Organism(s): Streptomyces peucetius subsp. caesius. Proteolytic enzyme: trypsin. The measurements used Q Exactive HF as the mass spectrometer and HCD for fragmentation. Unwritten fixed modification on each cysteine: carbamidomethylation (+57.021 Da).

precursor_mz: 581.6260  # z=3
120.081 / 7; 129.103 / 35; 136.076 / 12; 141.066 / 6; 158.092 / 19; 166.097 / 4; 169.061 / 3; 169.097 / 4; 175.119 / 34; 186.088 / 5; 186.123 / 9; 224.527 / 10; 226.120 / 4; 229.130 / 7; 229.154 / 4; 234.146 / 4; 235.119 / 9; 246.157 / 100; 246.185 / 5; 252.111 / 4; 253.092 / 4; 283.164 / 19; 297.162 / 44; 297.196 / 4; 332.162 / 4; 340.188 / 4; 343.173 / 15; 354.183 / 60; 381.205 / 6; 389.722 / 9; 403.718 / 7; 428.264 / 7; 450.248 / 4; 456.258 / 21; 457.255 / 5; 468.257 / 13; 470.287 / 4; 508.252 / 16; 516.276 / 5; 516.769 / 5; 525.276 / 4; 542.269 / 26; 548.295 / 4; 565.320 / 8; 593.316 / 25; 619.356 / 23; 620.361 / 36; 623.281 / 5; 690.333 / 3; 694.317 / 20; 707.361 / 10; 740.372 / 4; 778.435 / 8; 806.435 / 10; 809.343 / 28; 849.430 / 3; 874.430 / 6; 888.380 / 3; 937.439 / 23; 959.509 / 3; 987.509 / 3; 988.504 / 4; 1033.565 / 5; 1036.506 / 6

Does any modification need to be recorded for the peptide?
No, there is none to report.

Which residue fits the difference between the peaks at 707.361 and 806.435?
Gap: 99.074 | Match: valine (V) | Residue mass: 99.068

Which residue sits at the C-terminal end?
Arginine, written R.

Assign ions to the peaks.
F immonium 120.08 | y1-NH3 158.09 | y1 175.12 | y2-NH3 229.13 | y2 246.16 | internal-HN 252.11 | b5^2 297.16 | b3 343.17 | b6^2 354.18 | b7^2 403.72 | a4 428.26 | b4 456.26 | y4 508.25 | b9-H2O^2 516.28 | b9-NH3^2 516.77 | b9^2 525.28 | a5 565.32 | b5 593.32 | y5 623.28 | b6-NH3 690.33 | y6 694.32 | b6 707.36 | a7 778.44 | b7 806.44 | y7 809.34 | y8 937.44 | y9 1036.51

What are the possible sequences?
* RGELHNVKDADFDAR	0.99

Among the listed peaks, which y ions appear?
y1, y2, y4, y5, y6, y7, y8 and y9.

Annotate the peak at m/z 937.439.
At m/z 937.439: y8, corresponding to the last 8 residues (KDADFDAR), charge 1+.

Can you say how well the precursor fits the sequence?
Since the calculated m/z is 581.6238, the error works out to +3.8 ppm.